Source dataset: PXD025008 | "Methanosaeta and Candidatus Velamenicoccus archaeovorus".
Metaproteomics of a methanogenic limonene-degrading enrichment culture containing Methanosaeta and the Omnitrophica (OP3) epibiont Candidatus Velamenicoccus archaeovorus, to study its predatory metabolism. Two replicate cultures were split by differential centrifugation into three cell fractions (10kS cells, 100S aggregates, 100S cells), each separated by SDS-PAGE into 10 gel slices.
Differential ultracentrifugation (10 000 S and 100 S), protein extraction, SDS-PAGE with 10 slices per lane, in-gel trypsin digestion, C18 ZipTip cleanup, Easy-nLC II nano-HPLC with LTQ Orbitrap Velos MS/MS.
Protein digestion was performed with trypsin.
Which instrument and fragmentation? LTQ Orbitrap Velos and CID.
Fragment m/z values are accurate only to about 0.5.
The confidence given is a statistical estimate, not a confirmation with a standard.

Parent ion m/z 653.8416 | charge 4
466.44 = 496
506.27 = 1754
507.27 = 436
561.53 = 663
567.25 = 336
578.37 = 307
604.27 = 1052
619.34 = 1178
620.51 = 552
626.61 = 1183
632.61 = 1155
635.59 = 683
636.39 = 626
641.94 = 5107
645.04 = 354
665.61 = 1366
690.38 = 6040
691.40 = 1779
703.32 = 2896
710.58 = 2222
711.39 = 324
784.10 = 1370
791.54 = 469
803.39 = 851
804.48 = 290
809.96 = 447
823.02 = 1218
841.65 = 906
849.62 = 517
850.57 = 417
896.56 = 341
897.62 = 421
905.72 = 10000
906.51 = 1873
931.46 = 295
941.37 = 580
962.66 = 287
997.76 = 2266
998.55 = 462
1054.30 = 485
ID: IYKNTN[Deamidated]HYTGIIFDQIAIPDFK
Certainty: weak, 45%
Runners-up: IYKN[Deamidated]TNHYTGIIFDQIAIPDFK [very weak, 35%]
Positional isomers that this scan does not fully resolve.
Measured neutral mass: 2611.337 Da
Explained peaks, assuming the first:
466.44 = 496 <y8 2+>
506.27 = 1754 <y4>
507.27 = 436 <y4 13C>
561.53 = 663 <n/a>
567.25 = 336 <n/a>
578.37 = 307 <n/a>
604.27 = 1052 <b15 3+>
619.34 = 1178 <y5>
620.51 = 552 <y5 13C>
626.61 = 1183 <n/a>
632.61 = 1155 <n/a>
635.59 = 683 <n/a>
636.39 = 626 <n/a>
641.94 = 5107 <b16 3+>
645.04 = 354 <n/a>
665.61 = 1366 <n/a>
690.38 = 6040 <y6>
691.40 = 1779 <y6 13C>
703.32 = 2896 <b18 3+>
710.58 = 2222 <y12 2+ or b12 2+>
711.39 = 324 <n/a>
784.10 = 1370 <b13 2+>
791.54 = 469 <n/a>
803.39 = 851 <y7>
804.48 = 290 <y7 13C>
809.96 = 447 <n/a>
823.02 = 1218 <b21 3+>
841.65 = 906 <b14 2+>
849.62 = 517 <n/a>
850.57 = 417 <n/a>
896.56 = 341 <n/a>
897.62 = 421 <n/a>
905.72 = 10000 <b15 2+>
906.51 = 1873 <n/a>
931.46 = 295 <y8>
941.37 = 580 <n/a>
962.66 = 287 <n/a>
997.76 = 2266 <b17 2+>
998.55 = 462 <n/a>
1054.30 = 485 <n/a>